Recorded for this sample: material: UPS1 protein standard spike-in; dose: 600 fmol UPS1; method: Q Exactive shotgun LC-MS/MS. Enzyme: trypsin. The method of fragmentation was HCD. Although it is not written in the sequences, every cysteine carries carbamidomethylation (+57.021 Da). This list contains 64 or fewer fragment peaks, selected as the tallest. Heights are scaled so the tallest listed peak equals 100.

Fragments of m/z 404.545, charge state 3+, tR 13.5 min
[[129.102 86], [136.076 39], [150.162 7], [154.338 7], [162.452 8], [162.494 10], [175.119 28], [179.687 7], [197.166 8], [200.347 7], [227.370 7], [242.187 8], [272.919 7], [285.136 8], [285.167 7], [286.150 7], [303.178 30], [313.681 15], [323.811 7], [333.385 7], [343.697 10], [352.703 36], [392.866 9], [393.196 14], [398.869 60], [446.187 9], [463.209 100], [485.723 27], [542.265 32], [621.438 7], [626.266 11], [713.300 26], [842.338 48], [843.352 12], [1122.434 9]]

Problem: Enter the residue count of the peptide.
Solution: Peptide length = 9 residues.

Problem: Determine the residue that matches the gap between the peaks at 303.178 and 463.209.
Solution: The separation is 160.031, consistent with cysteine (C) with carbamidomethylation at residue mass 160.031.

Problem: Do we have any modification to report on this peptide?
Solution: No, none.

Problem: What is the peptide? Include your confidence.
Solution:
1. KLKESYCQR (confidence 99%)

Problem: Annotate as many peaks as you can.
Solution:
175.119 → y_1
303.178 → y_2
463.209 → y_3
626.266 → y_4
713.300 → y_5
842.338 → y_6
485.723 → y_7^2
542.265 → y_8^2
242.187 → b_2
286.150 → y_2-17
446.187 → y_3-17
285.167 → b_5-17^2
398.869 → prec-17^3
136.076 → Y immonium

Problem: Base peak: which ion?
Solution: The peak at m/z 463.209 is the ion y_3, which here means the last 3 residues (CQR), charge 1+.

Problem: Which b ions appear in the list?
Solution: b2.